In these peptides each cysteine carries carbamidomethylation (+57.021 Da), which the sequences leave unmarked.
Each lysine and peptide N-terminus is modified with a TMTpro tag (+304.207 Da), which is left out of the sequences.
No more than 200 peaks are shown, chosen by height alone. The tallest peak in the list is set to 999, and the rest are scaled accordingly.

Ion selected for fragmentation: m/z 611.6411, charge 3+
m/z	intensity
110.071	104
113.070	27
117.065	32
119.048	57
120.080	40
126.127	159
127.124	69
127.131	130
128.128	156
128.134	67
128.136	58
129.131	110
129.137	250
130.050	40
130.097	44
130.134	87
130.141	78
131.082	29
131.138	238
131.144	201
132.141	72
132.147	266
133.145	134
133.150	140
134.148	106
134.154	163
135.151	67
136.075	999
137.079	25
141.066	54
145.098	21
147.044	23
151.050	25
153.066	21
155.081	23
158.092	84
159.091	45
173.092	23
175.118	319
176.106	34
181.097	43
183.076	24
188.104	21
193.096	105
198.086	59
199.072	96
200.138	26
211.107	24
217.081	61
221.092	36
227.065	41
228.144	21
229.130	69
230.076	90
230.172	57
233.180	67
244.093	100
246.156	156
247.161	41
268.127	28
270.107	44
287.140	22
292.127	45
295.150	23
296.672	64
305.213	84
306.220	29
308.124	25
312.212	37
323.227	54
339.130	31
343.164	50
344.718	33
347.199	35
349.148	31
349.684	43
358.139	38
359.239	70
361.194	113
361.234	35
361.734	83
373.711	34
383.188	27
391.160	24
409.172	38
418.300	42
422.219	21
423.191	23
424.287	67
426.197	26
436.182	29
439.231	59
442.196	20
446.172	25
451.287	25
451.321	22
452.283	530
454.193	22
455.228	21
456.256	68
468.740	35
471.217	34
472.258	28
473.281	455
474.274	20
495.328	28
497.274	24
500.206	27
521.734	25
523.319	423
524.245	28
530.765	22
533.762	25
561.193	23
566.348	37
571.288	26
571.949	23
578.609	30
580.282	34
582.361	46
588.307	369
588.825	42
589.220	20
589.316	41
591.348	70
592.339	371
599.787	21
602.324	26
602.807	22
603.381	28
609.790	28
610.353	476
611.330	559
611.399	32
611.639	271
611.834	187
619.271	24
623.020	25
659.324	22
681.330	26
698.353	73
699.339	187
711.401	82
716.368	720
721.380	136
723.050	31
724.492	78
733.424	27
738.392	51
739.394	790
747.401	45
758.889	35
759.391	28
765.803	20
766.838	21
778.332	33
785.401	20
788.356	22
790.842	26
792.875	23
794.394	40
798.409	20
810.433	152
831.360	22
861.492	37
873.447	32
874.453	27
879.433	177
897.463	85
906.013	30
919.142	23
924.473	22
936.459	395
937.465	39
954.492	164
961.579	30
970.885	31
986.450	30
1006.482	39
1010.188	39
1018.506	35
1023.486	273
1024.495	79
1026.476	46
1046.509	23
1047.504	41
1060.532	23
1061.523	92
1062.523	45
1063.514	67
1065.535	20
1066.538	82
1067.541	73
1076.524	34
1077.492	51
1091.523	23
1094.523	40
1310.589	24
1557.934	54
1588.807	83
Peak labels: 175.12 y1, 246.16 y2, 359.24 y3, 473.28 y4, 588.31 y5, 716.37 y6, 879.43 y7, 936.46 y8, 1023.49 y9, 1094.52 y10, 1310.59 y12, 452.28 b1, 523.32 b2, 739.39 b4, 810.43 b5, 897.46 b6, 954.49 b7, 158.09 y1-NH3, 228.14 y2-H2O, 229.13 y2-NH3, 456.26 y4-NH3, 571.29 y5-NH3, 698.35 y6-H2O, 699.34 y6-NH3, 349.68 y6-H2O^2, 1077.49 y10-NH3, 592.34 b3-H2O, 721.38 b4-H2O, 424.29 a1, 495.33 a2, 582.36 a3, 711.40 a4, 611.64 precursor^3, 193.10 internal-GY-CO, 199.07 internal-SE-H2O, 217.08 internal-SE, 221.09 internal-GY, 230.08 internal-DN, 244.09 internal-QD, 292.13 internal-YQ, 308.12 internal-SGY, 343.16 internal-DNI, 349.15 internal-GYQ, 436.18 internal-SGYQ, 471.22 internal-QDNI, 120.08 Imm-F, 136.08 Imm-Y, 305.21 tag ion, 126.13 reporter, 127.12 reporter, 127.13 reporter, 128.13 reporter, 128.13 reporter, 128.14 reporter, 129.13 reporter, 129.14 reporter, 130.13 reporter, 130.14 reporter, 131.14 reporter, 131.14 reporter, 132.14 reporter, 132.15 reporter, 133.15 reporter, 133.15 reporter, 134.15 reporter, 134.15 reporter, 135.15 reporter, 137.08 Imm-Y isotope, 247.16 y2 isotope, 589.32 y5 isotope, 937.47 y8 isotope, 1024.50 y9 isotope
Best candidate: FASEASGYQDNIAR
Certainty: high, 99%
Modifications: only the fixed ones
Elemental formula: C73[13C]7H122N20[15N]2O27
Mass error: -0.6 ppm
Bond coverage: 12 of 13
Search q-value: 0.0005
Source protein: Desmin (DES, P17661)
Organism: Homo sapiens
Measured neutral mass: 1831.901 Da

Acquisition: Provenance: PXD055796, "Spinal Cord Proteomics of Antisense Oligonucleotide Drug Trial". Sample from Homo sapiens. Experimental condition: run type: fraction series; material: spinal cord tissue; extract: high-pH reversed-phase peptide fraction; fraction: 60. The proteins had been digested by trypsin. Instrument: Orbitrap Astral (fragmentation by HCD).